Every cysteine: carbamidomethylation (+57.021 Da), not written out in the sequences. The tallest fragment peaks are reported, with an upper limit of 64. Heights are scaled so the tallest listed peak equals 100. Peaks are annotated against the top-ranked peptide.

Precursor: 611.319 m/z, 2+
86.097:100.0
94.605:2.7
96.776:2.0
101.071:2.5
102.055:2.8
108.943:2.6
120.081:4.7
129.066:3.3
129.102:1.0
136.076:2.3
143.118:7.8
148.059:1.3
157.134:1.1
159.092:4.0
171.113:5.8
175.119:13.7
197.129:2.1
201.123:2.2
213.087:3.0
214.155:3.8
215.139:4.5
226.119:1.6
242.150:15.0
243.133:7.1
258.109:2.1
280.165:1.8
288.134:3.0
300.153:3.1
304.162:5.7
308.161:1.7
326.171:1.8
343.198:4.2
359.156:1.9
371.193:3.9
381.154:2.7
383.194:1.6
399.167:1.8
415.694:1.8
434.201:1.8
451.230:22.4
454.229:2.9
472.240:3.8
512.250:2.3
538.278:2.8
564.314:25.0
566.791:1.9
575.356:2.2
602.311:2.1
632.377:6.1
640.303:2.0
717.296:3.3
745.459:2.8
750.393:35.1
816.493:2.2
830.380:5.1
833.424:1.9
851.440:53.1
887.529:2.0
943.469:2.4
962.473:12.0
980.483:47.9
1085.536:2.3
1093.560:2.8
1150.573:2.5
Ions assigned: y1 +R (175.119) | y2 +E (304.162) | y3 +F (451.230) | y4 +L (564.314) | y5 +W (750.393) | y6 +T (851.440) | y7 +E (980.483) | y8 +I (1093.560) | b2 +AG (129.066) | b3 +I (242.150) | b4 +E (371.193) | b5 +T (472.240) | y3-17 (434.201) | y6-18 (833.424) | y7-18 (962.473) | y8-18^2 (538.278) | y9-18^2 (566.791) | b5-18 (454.229) | b6-18 (640.303) | a2 (101.071) | a3 (214.155) | a4 (343.198) | parent-18^2 (602.311) | internal-GI-28 (143.118) | internal-GI (171.113) | internal-IE-28 (215.139) | internal-IE (243.133) | internal-TW (288.134) | internal-GIE (300.153) | imm(L/I) (86.097) | imm(E) (102.055) | imm(F) (120.081) | imm(W) (159.092)
Match: AGIETWLFER
Probability: 99%
Mods: none; Chemical formula: C57H84N14O16; Theoretical neutral mass: 1220.6190 Da; Bond coverage: 8 of 9; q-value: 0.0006; Order not fixed by the main ion series: A1-G2

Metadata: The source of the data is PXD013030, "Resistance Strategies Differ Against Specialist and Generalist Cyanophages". Recorded for this sample: organism: Synechococcus; treatment: cyanophage infection. Cleaved with trypsin. For these measurements the instrument was Q Exactive and fragmentation was done by HCD.